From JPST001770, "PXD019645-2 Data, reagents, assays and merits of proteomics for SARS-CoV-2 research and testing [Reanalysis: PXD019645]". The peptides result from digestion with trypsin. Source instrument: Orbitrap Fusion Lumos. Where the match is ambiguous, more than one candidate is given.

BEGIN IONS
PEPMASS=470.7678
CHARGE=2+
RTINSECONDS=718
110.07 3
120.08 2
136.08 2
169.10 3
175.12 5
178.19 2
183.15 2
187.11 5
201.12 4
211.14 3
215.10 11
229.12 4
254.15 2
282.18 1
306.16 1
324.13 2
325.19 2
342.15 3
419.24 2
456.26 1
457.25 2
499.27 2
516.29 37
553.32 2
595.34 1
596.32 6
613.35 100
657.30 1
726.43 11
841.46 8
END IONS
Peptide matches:
  VDIPPLMR | 0.99
Molecular formula: C42H73N11O11S; Mass error: -0.1 ppm; Backbone bonds with an ion: 7 of 7; Order not fixed by the main ion series: none
Peak annotations: 175.12 = y1; 183.15 = int(IP-CO); 187.11 = a2; 201.12 = int(DI-CO); 211.14 = int(IP); 215.10 = b2; 229.12 = int(DI); 306.16 = y2; 419.24 = y3; 499.27 = y4-NH3; 516.29 = y4; 596.32 = y5-NH3; 613.35 = y5; 726.43 = y6; 841.46 = y7